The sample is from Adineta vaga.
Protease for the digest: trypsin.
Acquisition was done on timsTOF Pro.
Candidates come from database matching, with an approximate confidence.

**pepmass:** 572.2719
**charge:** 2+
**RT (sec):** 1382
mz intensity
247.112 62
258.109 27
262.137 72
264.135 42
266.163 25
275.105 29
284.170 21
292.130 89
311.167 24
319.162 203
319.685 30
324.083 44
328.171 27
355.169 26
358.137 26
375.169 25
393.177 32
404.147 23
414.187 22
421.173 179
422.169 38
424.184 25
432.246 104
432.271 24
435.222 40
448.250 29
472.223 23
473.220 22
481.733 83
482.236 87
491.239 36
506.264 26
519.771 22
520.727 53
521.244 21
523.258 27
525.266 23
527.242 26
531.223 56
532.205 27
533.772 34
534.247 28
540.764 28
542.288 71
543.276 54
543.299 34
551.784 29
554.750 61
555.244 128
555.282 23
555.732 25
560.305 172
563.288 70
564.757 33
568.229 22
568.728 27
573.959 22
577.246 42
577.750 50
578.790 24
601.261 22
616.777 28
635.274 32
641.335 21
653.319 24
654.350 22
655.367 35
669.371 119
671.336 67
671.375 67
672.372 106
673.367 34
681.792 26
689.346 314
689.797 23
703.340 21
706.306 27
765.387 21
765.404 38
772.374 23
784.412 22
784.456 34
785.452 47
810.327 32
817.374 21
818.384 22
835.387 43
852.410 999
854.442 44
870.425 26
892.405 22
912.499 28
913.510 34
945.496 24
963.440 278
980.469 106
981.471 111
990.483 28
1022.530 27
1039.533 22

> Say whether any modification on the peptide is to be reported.
No reportable modification.

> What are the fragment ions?
262.137 (y2), 319.162 (y3), 432.246 (y4), 560.305 (y5), 689.346 (y6), 852.410 (y7), 980.469 (y8), 292.130 (b2), 542.288 (y5-H2O), 543.276 (y5-NH3), 671.336 (y6-H2O), 835.387 (y7-NH3), 963.440 (y8-NH3), 481.733 (y8-H2O++), 275.105 (b2-NH3), 264.135 (a2), 258.109 (internal-EQ), 421.173 (internal-QYE), 482.236 (y8-H2O++ isotope), 981.471 (y8 isotope)

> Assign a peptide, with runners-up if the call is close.
YQYEQIGDK 99%